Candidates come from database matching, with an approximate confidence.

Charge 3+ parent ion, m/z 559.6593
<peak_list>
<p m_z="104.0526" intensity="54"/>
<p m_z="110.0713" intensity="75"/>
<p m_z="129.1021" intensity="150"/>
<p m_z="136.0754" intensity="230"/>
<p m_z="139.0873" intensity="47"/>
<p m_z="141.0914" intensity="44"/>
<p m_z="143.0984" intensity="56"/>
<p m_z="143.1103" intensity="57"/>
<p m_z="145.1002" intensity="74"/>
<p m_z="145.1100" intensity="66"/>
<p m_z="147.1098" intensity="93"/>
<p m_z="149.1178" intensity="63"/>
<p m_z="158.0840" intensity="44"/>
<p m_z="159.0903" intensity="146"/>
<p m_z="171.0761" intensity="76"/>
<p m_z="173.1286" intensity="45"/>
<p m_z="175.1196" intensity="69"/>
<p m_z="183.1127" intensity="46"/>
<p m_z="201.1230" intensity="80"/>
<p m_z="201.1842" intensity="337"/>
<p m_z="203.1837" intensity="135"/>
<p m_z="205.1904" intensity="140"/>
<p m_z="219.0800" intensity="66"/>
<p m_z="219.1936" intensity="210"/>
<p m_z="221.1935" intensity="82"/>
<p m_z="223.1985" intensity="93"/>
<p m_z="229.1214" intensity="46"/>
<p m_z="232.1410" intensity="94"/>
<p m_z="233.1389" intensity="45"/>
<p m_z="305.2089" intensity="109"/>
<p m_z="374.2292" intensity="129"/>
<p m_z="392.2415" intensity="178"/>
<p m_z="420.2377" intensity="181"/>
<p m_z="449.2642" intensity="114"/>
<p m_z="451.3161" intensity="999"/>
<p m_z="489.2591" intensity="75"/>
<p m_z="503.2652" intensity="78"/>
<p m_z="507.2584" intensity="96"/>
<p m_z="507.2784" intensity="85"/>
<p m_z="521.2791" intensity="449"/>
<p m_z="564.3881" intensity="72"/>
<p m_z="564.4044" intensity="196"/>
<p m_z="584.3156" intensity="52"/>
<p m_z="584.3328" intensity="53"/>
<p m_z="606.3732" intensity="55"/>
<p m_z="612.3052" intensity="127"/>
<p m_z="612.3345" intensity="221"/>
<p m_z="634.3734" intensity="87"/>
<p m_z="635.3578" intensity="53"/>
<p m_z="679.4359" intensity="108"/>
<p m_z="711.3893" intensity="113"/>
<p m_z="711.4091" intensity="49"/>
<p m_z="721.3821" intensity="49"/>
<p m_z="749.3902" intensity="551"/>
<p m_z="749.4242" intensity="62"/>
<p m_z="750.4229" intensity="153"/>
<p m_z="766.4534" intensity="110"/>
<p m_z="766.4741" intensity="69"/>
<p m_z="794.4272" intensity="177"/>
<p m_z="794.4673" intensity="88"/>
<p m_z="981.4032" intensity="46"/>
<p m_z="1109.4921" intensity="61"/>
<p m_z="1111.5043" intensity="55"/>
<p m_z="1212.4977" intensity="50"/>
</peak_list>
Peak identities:
m/z 451.32: y1
m/z 564.40: y2
m/z 679.44: y3
m/z 766.45: y4
m/z 392.24: b1
m/z 449.26: b2
m/z 612.33: b3
m/z 711.39: b4
m/z 749.42: y4-NH3
m/z 634.37: y9-H2O 2+
m/z 794.43: b5-H2O
m/z 584.33: a3
m/z 136.08: Y immonium
m/z 305.21: intact tag
Top hit: (itraq8)-SGYVTVSDIK(itraq8)
Chance of being right: 0.99
Other possibilities: none
PTMs: an iTRAQ 8-plex tag on the N-terminus and an iTRAQ 8-plex tag on K10 | Formula: C61[13C]14H125N17[15N]2O23 | Share of listed intensity explained: 35% | Protein's organism: Felis catus | Order taken from the database: T5-V6

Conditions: Organism(s): Felis catus. Proteolysis: trypsin. These spectra were measured on TripleTOF 5600.